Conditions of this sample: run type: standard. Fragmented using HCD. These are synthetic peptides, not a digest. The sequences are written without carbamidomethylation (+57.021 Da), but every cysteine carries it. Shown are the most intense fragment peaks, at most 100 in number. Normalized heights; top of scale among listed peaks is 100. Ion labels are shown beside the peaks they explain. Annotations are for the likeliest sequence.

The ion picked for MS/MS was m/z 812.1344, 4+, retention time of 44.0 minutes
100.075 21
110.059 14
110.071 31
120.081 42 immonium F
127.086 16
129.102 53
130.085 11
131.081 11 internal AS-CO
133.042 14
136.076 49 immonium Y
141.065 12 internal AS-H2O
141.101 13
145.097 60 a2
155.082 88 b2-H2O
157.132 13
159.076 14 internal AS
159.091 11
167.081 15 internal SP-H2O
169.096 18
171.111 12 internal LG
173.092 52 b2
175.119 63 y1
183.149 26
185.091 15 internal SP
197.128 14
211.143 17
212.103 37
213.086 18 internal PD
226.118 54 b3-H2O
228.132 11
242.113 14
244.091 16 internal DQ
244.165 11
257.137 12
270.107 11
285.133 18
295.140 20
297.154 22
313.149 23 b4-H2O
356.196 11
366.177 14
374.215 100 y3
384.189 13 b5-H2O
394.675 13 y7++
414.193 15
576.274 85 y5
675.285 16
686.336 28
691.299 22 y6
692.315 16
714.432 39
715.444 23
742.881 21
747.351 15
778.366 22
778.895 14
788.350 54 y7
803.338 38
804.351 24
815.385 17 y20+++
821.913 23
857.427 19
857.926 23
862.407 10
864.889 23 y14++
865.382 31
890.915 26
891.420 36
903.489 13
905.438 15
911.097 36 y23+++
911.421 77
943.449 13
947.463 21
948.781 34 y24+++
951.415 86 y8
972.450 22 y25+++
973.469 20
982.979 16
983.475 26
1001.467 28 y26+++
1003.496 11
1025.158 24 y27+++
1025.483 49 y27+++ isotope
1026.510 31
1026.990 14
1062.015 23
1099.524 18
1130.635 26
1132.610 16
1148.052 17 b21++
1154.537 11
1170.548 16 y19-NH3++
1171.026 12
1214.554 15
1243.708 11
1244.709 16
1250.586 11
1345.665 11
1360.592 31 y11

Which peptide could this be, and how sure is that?
ATASALGTESPRFLDRPDFFDYPDSDQAR
Confidence: 99%
Next best: none

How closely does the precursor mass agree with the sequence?
From the calculated m/z, 812.1338, an error of +0.7 ppm follows.

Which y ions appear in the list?
y1, y3, y5, y6, y7, y8, y11, y14, y20, y23, y24, y25, y26 and y27.

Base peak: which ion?
m/z 374.215 corresponds to y3, i.e. the last 3 residues (QAR), charge 1+.

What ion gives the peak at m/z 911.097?
m/z 911.097 is assigned as y23+++, that is, the last 23 residues (GTESPRFLDRPDFFDYPDSDQAR), charge 3+.